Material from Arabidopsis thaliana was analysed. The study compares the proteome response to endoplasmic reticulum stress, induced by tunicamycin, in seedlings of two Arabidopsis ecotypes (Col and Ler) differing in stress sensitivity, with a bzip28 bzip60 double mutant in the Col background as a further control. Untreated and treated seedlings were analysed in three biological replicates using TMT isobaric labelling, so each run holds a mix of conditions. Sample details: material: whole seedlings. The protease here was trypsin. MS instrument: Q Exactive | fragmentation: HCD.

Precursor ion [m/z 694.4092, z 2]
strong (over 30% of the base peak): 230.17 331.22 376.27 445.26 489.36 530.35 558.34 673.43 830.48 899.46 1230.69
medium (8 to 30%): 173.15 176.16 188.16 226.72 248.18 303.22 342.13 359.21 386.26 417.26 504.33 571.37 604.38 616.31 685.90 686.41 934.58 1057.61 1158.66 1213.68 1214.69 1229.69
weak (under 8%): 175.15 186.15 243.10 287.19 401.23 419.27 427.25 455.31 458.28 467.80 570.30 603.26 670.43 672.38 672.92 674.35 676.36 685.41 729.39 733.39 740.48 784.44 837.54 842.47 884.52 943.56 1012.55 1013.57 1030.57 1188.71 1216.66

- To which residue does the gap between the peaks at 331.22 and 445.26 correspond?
  Peak-to-peak difference 114.04; matches asparagine (N), residue mass 114.04.

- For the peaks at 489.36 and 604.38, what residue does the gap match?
  Gap of 115.02 observed, consistent with residue mass 115.03 for aspartate (D).

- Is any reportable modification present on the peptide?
  Yes. Present: a TMT 6/10/11-plex tag on the N-terminus and a TMT 6/10/11-plex tag on K8.

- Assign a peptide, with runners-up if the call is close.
  (+229.16)-TNLPEDLK(+229.16) (confidence 0.99)

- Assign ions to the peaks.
  376.27 is y1, 489.36 is y2, 604.38 is y3, 830.48 is y5, 943.56 is y6, 1057.61 is y7, 331.22 is b1, 445.26 is b2, 558.34 is b3, 784.44 is b5, 899.46 is b6, 1012.55 is b7, 427.25 is b2-18, 303.22 is a1, 417.26 is a2, 530.35 is a3, 685.41 is precursor-18^2+, 685.90 is precursor-17^2+, 342.13 is internal-PED, 230.17 is tag ion, 686.41 is precursor-17^2+ M+1